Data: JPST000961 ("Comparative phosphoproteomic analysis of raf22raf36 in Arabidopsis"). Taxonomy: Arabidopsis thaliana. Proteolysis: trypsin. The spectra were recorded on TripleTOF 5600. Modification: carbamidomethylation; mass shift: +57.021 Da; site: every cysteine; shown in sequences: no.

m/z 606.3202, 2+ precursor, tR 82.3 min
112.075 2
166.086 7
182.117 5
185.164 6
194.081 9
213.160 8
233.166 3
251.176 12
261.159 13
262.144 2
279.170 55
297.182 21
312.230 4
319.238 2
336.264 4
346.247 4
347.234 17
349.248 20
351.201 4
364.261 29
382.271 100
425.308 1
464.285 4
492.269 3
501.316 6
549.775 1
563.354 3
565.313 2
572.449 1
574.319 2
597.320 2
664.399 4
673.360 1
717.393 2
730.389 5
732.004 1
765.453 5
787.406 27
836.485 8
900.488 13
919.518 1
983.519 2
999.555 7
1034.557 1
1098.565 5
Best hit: IDM[Oxidation]ATTVLGFK [90%]
Formula: C54H90N12O17S; Error: -0.8 ppm; Matched intensity: 9%; Bond coverage: 8 of 10; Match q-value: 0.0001; Observed mass: 1210.626 Da
Fragment ions:
- y3, 351.201
- y4, 464.285
- y9²⁺, 492.269
- y10²⁺, 549.775
- y5, 563.354
- parent-CH4SO²⁺, 574.319
- parent-H2O²⁺, 597.320
- y6, 664.399
- y7, 765.453
- y8, 836.485
- y9-CH4SO, 919.518
- y9, 983.519